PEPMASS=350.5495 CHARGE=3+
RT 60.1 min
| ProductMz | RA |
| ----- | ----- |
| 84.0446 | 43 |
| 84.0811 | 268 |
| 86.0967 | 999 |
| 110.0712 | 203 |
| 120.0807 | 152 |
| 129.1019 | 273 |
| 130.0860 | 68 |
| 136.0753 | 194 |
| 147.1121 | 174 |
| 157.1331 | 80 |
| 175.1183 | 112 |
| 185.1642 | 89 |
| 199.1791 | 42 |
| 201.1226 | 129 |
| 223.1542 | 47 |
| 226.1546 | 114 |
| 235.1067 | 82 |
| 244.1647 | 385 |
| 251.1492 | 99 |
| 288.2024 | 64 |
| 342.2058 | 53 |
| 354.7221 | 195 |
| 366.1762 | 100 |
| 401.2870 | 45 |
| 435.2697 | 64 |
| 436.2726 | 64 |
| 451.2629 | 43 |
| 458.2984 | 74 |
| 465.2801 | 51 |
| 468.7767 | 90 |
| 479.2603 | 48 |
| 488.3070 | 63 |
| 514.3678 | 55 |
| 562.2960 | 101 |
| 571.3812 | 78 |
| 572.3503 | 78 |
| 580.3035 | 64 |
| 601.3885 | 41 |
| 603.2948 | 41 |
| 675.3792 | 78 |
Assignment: LDLHLTIPK (99%)
Modifications: none
Chemical formula: C49H84N12O13
Matched intensity: 71%
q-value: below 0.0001
Source protein: Uncharacterized protein (A0A7M6UFM1)
Residues: 134-142
Protein's organism: Nasonia vitripennis
What each peak is:
- 84.0811: immonium K-NH3
- 86.0967: immonium L/I
- 110.0712: immonium H
- 129.1019: y1-H2O
- 130.0860: y1-NH3
- 147.1121: y1
- 201.1226: a2
- 223.1542: internal LH-CO
- 226.1546: y2-H2O
- 244.1647: y2
- 251.1492: internal LH
- 342.2058: b3
- 354.7221: y6++
- 366.1762: internal DLH
- 451.2629: a4
- 458.2984: y4
- 465.2801: internal LHLT
- 468.7767: y8++
- 479.2603: b4
- 571.3812: y5
- 675.3792: b6-H2O

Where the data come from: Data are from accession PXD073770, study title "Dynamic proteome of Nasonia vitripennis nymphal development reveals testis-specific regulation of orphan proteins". The sample comes from Nasonia vitripennis. Proteins were cut into peptides with trypsin. Which instrument? Q Exactive HF.